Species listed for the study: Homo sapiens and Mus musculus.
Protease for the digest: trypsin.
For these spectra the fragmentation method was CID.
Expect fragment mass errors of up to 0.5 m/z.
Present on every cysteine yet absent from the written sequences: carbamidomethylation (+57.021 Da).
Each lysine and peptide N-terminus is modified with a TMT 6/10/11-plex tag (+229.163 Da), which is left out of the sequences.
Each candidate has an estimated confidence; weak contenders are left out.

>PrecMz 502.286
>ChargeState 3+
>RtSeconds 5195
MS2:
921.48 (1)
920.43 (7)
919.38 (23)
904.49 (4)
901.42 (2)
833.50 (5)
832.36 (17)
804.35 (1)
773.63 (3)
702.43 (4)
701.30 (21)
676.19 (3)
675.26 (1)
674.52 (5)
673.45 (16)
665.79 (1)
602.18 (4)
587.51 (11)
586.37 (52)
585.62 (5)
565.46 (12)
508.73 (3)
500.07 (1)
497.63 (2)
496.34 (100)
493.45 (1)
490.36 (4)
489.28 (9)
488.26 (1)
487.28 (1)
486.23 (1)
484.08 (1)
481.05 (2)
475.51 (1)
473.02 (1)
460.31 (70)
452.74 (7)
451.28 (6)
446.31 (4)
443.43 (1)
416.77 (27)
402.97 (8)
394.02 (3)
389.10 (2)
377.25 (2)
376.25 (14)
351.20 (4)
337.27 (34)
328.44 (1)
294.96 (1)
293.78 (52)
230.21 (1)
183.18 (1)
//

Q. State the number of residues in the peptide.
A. 10 residues.

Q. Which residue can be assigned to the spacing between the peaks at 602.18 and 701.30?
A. The interval measures 99.12 and matches valine (V), residue mass 99.07.

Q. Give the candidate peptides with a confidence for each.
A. DGAEVMSPLK [0.99]

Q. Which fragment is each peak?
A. 293.78 -> y3(2+), 337.27 -> y4(2+), 351.20 -> b5(2+), 376.25 -> y1, 377.25 -> y1+i, 402.97 -> y5(2+), 416.77 -> b6(2+), 451.28 -> b7-H2O(2+), 452.74 -> y6(2+), 460.31 -> b7(2+), 489.28 -> y2, 496.34 -> p-H2O(3+), 508.73 -> b8(2+), 565.46 -> b9(2+), 586.37 -> y3, 587.51 -> y3+i, 602.18 -> b4, 673.45 -> y4, 674.52 -> y4+i, 701.30 -> b5, 702.43 -> b5+i, 832.36 -> b6, 833.50 -> b6+i, 919.38 -> b7, 920.43 -> b7+i

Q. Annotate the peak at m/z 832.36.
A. Ion: b6. m/z: 832.36. Corresponds to the first 6 residues (DGAEVM), charge 1+.

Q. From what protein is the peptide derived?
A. Actin-like protein 6B (ACTL6B, O94805, Homo sapiens), residues 77 to 86 (other genes whose proteins hold it: 1).

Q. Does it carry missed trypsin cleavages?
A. There are none.